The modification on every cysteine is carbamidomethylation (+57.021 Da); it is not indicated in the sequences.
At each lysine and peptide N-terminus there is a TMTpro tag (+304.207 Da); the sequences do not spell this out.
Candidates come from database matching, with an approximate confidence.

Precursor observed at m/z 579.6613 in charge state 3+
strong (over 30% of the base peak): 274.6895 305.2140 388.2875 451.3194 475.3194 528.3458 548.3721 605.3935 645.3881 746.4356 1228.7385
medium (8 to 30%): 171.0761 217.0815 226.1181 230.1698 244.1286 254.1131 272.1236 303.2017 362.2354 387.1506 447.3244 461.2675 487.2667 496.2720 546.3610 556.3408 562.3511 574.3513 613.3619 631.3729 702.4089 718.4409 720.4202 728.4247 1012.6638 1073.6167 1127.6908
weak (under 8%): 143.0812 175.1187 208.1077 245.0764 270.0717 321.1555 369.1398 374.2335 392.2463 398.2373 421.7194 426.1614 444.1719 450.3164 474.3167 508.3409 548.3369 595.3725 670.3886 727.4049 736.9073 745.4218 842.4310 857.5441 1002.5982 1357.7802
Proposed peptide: GLP(ox)GTP(ox)GTDGPK
Probability correct: 75%
Measured neutral mass: 1735.962 Da
Peaks accounted for: b2 (475.3194) | y1 (451.3194) | y2 (548.3721) | y3 (605.3935) | b5 (746.4356) | tag ion (305.2140) | b4 (645.3881) | y2²⁺ (274.6895) | a5 (718.4409) | b1 (362.2354) | internal P(ox)GTD (387.1506) | internal P(ox)G (171.0761) | a2 (447.3244) | y4 (720.4202) | y7-H2O²⁺ (487.2667) | y7²⁺ (496.2720) | internal P(ox)GT (272.1236) | y4-H2O (702.4089) | b5-H2O (728.4247) | internal P(ox)GT-H2O (254.1131) | y3²⁺ (303.2017) | internal TD (217.0815) | internal P(ox)G-CO (143.0812) | internal P(ox)GTDG (444.1719)

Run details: The sample originates from Mus musculus. The sample: material: chondrocytes; extract: phosphopeptide enriched (Fe-NTA); fraction: 04. The proteins underwent trypsin digestion. Acquired on Orbitrap Fusion Lumos.